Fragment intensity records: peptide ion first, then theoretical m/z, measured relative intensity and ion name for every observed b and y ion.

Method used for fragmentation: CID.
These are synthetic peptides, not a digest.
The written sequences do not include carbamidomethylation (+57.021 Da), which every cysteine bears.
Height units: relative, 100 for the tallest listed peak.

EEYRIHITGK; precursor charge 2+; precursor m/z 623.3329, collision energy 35
204.134	10	y2
305.182	35	y3
414.704	10	b6²⁺
418.266	22	y4
471.246	12	b7²⁺
494.290	100	y8²⁺
521.769	15	b8²⁺
550.280	32	b9²⁺
555.325	15	y5
558.812	18	y9²⁺
578.257	15	b4
668.409	8	y6
691.341	12	b5
824.510	2	y7
828.400	43	b6
941.484	70	b7
987.573	5	y8
1042.532	15	b8
1099.553	12	b9
1116.616	5	y9

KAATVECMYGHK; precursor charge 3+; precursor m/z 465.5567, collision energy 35
147.113	4	y1
200.139	5	b2
252.632	4	y4²⁺
271.176	1	b3
284.172	3	y2
300.671	4	b6²⁺
318.152	2	y5²⁺
341.193	10	y3
372.224	5	b4
380.687	2	b7²⁺
398.167	26	y6²⁺
446.207	1	b8²⁺
471.293	5	b5
504.257	24	y4
512.223	7	y8²⁺
562.747	9	y9²⁺
598.265	32	y10²⁺
600.335	12	b6
624.779	22	b11²⁺
633.784	100	y11²⁺
635.297	30	y5
760.366	7	b7
795.328	13	y6
891.406	3	b8
924.370	6	y7

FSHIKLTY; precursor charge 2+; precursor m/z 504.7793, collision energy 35
182.081	12	y1
235.108	3	b2
283.129	9	y2
372.167	9	b3
387.729	100	y6²⁺
396.213	2	y3
414.242	21	b7²⁺
431.245	17	y7²⁺
485.251	7	b4
524.308	10	y4
613.346	2	b5
637.392	17	y5
726.430	7	b6
774.451	7	y6
827.477	15	b7
861.483	1	y7

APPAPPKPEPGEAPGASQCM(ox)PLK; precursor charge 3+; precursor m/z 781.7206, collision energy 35
266.150	2	b3
337.187	7	b4
357.250	3	y3
504.285	1	y4
552.762	68	y10²⁺
584.803	5	b12²⁺
588.281	14	y11²⁺
620.322	14	b13²⁺
652.802	2	y12²⁺
664.316	5	y5
668.848	2	b14²⁺
697.359	3	b15²⁺
729.839	5	y14²⁺
732.878	6	b16²⁺
756.440	1	b8
792.374	2	y6
840.423	2	b18²⁺
842.887	2	y16²⁺
879.406	8	y7
885.483	5	b9
920.438	2	b19²⁺
950.443	3	y8
955.461	2	y18²⁺
993.956	7	b20²⁺
1003.987	58	y19²⁺
1007.465	5	y9
1039.557	7	b11
1088.032	100	y21²⁺
1099.024	7	b22²⁺
1104.518	24	y10
1168.600	6	b12
1175.555	2	y11
1239.637	20	b13

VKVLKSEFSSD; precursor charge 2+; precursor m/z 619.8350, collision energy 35
221.077	6	y2
228.171	13	b2
308.109	6	y3
327.239	12	b3
328.229	3	b6²⁺
440.323	16	b4
455.177	9	y4
466.284	3	b8²⁺
506.253	6	y9²⁺
509.800	10	b9²⁺
553.316	52	b10²⁺
568.418	22	b5
570.301	38	y10²⁺
584.220	13	y5
655.450	6	b6
671.252	11	y6
784.493	11	b7
799.347	24	y7
912.431	43	y8
931.561	21	b8
1011.499	100	y9
1018.593	12	b9
1105.625	2	b10

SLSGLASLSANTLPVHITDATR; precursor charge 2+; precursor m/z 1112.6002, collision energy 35
347.204	6	y3
462.231	2	y4
529.298	2	b6
563.278	9	y5
616.330	1	b7
669.362	3	y12²⁺
676.362	7	y6
729.414	2	b8
804.939	1	y15²⁺
813.421	19	y7
816.446	1	b9
848.455	5	y16²⁺
883.973	2	y17²⁺
912.490	3	y8
940.515	1	y18²⁺
969.026	4	y19²⁺
1001.526	2	b11
1009.543	100	y9
1012.542	10	y20²⁺
1069.084	2	y21²⁺
1122.627	11	y10
1215.658	3	b13
1223.674	11	y11
1337.717	16	y12
1408.754	13	y13
1411.779	1	b15
1495.786	25	y14
1548.838	5	b16
1608.870	6	y15
1661.922	6	b17
1695.902	7	y16
1766.940	3	y17
1877.997	5	b19
1880.024	3	y18

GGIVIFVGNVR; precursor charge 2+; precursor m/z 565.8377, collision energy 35
175.119	3	y1
228.134	10	b3
274.187	6	y2
327.203	28	b4
346.198	1	y6²⁺
388.230	25	y3
402.740	1	y7²⁺
440.287	42	b5
445.252	76	y4
452.274	14	y8²⁺
508.816	11	y9²⁺
537.327	100	y10²⁺
544.320	56	y5
587.355	26	b6
686.424	61	b7
691.389	95	y6
743.445	25	b8
804.473	55	y7
857.488	6	b9
903.541	12	y8
956.556	9	b10

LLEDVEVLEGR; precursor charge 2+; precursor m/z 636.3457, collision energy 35
227.175	19	b2
232.140	21	y2
356.218	8	b3
361.183	51	y3
458.740	1	y8²⁺
471.245	12	b4
474.267	63	y4
523.262	12	y9²⁺
570.313	40	b5
573.336	42	y5
579.804	9	y10²⁺
699.356	22	b6
702.378	100	y6
798.424	36	b7
801.446	22	y7
911.508	36	b8
916.473	43	y8
1040.551	21	b9
1045.516	98	y9
1097.573	3	b10
1158.600	3	y10

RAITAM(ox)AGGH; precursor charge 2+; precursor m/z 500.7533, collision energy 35
156.077	31	y1
213.098	12	y2
270.120	12	y3
341.157	25	y4
513.314	12	b5
660.277	31	y7
731.387	19	b7
788.408	25	b8
844.398	6	y9
845.430	100	b9

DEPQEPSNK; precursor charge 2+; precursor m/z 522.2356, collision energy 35
245.077	8	b2
400.201	100	y7²⁺
445.241	13	y4
470.188	2	b4
574.283	3	y5
599.231	8	b5
799.394	26	y7

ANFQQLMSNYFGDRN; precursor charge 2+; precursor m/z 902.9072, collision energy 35
289.162	7	y2
333.156	3	b3
404.189	7	y3
443.196	5	y7²⁺
461.214	57	b4
552.232	1	y9²⁺
589.273	12	b5
608.279	75	y5
672.804	16	y11²⁺
702.357	29	b6
736.833	8	y12²⁺
771.342	47	y6
810.367	41	y13²⁺
833.397	35	b7
836.880	89	b14²⁺
867.389	13	y14²⁺
885.385	96	y7
920.429	7	b8
972.417	100	y8
1034.472	11	b9
1103.458	70	y9
1197.536	34	b10
1216.542	41	y10
1344.604	49	y11
1401.626	5	b12
1472.659	4	y12
1516.653	8	b13

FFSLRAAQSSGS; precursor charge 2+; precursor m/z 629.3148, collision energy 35
250.103	3	y3
295.144	11	b2
337.135	24	y4
382.176	5	b3
397.221	2	b7²⁺
438.730	2	y9²⁺
461.251	5	b8²⁺
465.194	22	y5
482.246	8	y10²⁺
495.260	7	b4
504.767	5	b9²⁺
536.231	15	y6
548.283	20	b10²⁺
555.781	5	y11²⁺
576.793	40	b11²⁺
607.268	17	y7
651.361	21	b5
722.398	14	b6
763.369	16	y8
793.436	54	b7
876.453	8	y9
921.494	100	b8
963.485	43	y10
1008.526	28	b9
1095.558	11	b10
1152.580	2	b11

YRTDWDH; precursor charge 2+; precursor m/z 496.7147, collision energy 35
156.077	33	y1
271.104	8	y2
320.172	4	b2
415.183	2	y6²⁺
421.219	6	b3
457.183	30	y3
536.246	60	b4
572.210	1	y4
673.258	7	y5
722.326	12	b5
837.353	100	b6

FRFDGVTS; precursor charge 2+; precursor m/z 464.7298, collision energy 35
207.098	43	y2
304.177	3	b2
361.685	2	b6²⁺
363.187	2	y4
412.208	100	b7²⁺
451.245	2	b3
566.272	4	b4
623.294	2	b5
625.283	3	y6
722.362	95	b6
823.410	39	b7